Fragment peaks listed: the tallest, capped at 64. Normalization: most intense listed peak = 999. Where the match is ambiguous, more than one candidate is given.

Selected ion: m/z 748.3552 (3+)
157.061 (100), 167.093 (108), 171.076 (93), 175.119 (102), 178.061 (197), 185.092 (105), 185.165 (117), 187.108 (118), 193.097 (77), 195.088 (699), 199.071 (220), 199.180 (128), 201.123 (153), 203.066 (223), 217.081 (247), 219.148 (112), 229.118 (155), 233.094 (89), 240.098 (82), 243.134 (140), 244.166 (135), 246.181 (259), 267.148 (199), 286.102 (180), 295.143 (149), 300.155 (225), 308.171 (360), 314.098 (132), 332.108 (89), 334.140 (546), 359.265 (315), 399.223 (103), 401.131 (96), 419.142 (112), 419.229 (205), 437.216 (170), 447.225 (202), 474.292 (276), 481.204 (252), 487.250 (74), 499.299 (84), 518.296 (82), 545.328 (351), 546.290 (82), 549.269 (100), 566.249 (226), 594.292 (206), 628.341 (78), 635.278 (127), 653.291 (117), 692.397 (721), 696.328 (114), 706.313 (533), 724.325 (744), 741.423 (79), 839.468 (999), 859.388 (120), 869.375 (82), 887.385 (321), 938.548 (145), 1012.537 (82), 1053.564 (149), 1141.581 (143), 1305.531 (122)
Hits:
1) GHIEESAYSDTDVFFADLVK - 0.99
Modifications: none
Calculated mass: 2242.0430 Da
Error: +0.3 ppm
Bonds covered: 15 of 19
Protein: Cobalamin-independent methionine synthase MetE C-terminal/archaeal domain-containing protein (BG04_1726, A0A0B6AI05)
Residues: 150-169
Species: Priestia megaterium
Precursor neutral mass: 2242.044 Da
Order taken from the database: G1-H2, S9-T11, V19-K20
Interpreted peaks: 167.093 a2, 195.088 b2, 199.071 ES-H2O internal, 201.123 DL-CO internal, 203.066 SD internal, 217.081 ES internal, 229.118 DL internal, 243.134 IE internal, 246.181 y2, 267.148 FF-CO internal, 295.143 FF internal, 300.155 ADL internal, 308.171 b3, 314.098 DTD-H2O internal, 332.108 DTD internal, 334.140 FAD internal, 359.265 y3, 399.223 ADLV internal, 419.142 SDTD internal, 437.216 b4, 447.225 FADL internal, 474.292 y4, 481.204 FFAD internal, 545.328 y5, 566.249 b5, 635.278 b6-H2O, 653.291 b6, 692.397 y6, 696.328 a7, 706.313 b7-H2O, 724.325 b7, 839.468 y7, 859.388 a8, 869.375 b8-H2O, 887.385 b8, 938.548 y8, 1053.564 y9, 1305.531 b12

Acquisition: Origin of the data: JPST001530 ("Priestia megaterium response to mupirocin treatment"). Sample species: Priestia megaterium NBRC 15308 = ATCC 14581. Conditions of this sample: strain: NBRC 15308 (ATCC 14581). The proteins underwent trypsin digestion. Which instrument? Q Exactive.